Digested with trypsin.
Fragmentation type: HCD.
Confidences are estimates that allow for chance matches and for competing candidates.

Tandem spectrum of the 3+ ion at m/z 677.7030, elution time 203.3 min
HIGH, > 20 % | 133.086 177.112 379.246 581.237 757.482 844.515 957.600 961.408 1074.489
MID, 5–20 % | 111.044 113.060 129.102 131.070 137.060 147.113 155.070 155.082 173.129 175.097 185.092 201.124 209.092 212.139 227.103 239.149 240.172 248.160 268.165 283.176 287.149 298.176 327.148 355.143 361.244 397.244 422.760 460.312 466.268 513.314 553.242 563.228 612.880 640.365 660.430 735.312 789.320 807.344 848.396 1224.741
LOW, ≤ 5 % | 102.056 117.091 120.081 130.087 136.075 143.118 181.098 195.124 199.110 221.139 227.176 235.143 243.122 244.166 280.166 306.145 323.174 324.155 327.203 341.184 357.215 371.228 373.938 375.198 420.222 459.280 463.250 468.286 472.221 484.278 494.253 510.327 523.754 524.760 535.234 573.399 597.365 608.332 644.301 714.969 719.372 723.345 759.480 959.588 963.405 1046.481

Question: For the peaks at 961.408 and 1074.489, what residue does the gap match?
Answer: The match is leucine or isoleucine (L/I): gap 113.081, residue mass 113.084.

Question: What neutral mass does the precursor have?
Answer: Taking the proton mass 1.00728 off the m/z and then multiplying by 3 gives 2030.087 Da.

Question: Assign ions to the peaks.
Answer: 147.113: y(1), 248.160: y(2), 361.244: y(3), 460.312: y(4), 573.399: y(5), 660.430: y(6), 757.482: y(7), 379.246: y(7)^2, 844.515: y(8), 422.760: y(8)^2, 957.600: y(9), 1224.741: y(12), 612.880: y(12)^2, 227.103: b(2), 324.155: b(3), 581.237: b(5), 807.344: b(7), 961.408: b(9), 1074.489: b(10), 129.102: y(1)-H2O, 130.087: y(1)-NH3, 209.092: b(2)-H2O, 306.145: b(3)-H2O, 563.228: b(5)-H2O, 789.320: b(7)-H2O, 102.056: a(1), 199.110: a(2), 553.242: a(5), 155.082: int(PG), 173.129: int(LS-CO), 185.092: int(SP), 201.124: int(LS), 227.176: int(IL), 268.165: int(PGI), 280.166: int(LSP-H2O), 298.176: int(LSP), 355.143: int(PPC[Carbamidomethyl]), 371.228: int(GILS), 397.244: int(PSIV), 510.327: int(PSIVL)

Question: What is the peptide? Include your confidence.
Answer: EPPPC[Carbamidomethyl]PEPGILSPSIVLTK, very high